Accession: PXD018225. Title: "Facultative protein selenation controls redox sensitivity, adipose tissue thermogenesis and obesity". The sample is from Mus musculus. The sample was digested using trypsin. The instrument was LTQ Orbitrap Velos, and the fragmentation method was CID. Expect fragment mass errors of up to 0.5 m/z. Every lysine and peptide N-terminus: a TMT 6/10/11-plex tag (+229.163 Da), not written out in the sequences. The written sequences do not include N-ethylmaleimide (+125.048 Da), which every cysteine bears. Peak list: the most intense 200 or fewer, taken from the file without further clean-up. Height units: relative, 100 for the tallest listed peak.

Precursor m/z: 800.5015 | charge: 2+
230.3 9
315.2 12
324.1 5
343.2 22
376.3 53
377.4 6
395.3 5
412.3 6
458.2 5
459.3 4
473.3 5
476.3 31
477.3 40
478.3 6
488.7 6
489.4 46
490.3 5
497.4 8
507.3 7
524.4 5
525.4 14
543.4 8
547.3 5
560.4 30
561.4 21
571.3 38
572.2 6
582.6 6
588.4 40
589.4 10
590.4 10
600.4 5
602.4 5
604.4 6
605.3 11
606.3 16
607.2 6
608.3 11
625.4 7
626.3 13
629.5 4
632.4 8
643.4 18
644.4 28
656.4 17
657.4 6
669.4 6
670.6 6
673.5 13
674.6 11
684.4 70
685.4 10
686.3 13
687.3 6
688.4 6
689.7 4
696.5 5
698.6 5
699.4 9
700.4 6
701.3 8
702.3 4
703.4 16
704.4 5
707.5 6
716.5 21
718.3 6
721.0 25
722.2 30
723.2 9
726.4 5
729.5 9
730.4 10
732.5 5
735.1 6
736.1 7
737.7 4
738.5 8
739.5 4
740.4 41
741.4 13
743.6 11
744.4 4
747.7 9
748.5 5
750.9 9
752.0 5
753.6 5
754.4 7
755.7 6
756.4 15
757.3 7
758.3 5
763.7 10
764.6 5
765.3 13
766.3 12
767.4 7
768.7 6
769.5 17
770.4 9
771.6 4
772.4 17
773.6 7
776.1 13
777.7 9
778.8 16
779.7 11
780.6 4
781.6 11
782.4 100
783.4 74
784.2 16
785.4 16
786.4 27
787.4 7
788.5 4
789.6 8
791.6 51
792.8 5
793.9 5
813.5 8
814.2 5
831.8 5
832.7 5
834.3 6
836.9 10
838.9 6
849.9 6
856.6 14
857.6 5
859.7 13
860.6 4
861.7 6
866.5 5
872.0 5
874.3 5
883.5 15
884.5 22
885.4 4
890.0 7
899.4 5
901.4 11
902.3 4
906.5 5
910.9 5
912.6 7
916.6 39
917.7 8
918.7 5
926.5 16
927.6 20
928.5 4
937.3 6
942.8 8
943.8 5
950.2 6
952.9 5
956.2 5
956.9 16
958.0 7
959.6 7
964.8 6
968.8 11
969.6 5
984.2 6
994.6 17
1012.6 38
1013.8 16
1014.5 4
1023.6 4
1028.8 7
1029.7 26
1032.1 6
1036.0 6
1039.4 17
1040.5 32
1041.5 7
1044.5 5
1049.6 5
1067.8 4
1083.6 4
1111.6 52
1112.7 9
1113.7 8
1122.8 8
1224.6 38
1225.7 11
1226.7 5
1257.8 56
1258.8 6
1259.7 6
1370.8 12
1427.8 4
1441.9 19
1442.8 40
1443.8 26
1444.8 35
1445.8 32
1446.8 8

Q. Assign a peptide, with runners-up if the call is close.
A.
1. LCLLSQVLK - confident, 99%

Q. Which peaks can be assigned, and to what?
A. 684.4 (b3); 1257.8 (y8); 376.3 (y1); 1111.6 (b7); 791.6 (precursor-H2O²⁺); 489.4 (y2); 588.4 (y3); 916.6 (y6); 1224.6 (b8); 1012.6 (b6); 571.3 (b2); 1029.7 (y7); 884.5 (b5); 343.2 (b1); 716.5 (y4); 994.6 (b6-H2O); 656.4 (a3); 769.5 (a4); 1013.8 (b6 M+1); 856.6 (a5); 315.2 (a1); 1225.7 (b8 M+1); 685.4 (b3 M+1); 589.4 (y3 M+1); 1112.7 (b7 M+1); 917.7 (y6 M+1); 543.4 (a2); 1258.8 (y8 M+1); 377.4 (y1 M+1); 572.2 (b2 M+1); 866.5 (b5-H2O); 490.3 (y2 M+1); 885.4 (b5 M+1)

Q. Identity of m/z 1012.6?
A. mz=1012.6; ion=b6; description=the first 6 residues (LCLLSQ), charge 1+